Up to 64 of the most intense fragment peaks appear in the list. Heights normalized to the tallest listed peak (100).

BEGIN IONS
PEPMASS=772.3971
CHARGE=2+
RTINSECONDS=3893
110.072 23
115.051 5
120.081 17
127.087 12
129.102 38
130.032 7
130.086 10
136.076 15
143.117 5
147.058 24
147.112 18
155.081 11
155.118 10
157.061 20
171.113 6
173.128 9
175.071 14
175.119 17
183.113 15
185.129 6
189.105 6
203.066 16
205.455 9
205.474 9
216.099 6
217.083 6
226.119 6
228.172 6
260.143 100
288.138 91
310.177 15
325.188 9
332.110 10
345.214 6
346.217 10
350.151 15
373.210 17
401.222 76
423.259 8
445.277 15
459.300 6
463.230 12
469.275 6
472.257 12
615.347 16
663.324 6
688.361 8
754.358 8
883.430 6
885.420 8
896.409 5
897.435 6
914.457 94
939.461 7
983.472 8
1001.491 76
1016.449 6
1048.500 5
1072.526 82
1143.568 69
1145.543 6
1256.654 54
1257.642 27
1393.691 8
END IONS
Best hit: C(pam)LLAASPENEAGGLK
Chance of being right: 99%
Modified residues: propionamide on C1
Elemental formula: C65H110N18O23S
Monoisotopic mass: 1542.7712 Da
Error: +5.5 ppm
Intensity explained: 64%
Bonds covered: 8 of 14
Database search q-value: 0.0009
Protein match: RNA-binding protein 28 (RBM28, Q9NW13)
Protein's organism: Homo sapiens
Measured neutral mass: 1542.780 Da
Fragment ions: 115.051 [int. GG]; 129.102 [y1-H2O]; 130.086 [y1-NH3]; 143.117 [int. GL-CO]; 147.058 [a1]; 147.112 [y1]; 171.113 [int. GL]; 185.129 [int. LA]; 260.143 [a2]; 288.138 [b2]; 401.222 [b3]; 445.277 [y5]; 472.257 [b4]; 688.361 [y7]; 897.435 [y9-NH3]; 914.457 [y9]; 983.472 [y10-H2O]; 1001.491 [y10]; 1072.526 [y11]; 1143.568 [y12]; 1256.654 [y13]

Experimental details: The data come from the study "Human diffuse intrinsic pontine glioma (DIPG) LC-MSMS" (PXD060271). Organism of origin: Homo sapiens. Protease for the digest: trypsin. Instrument: Q Exactive HF; fragmentation: HCD.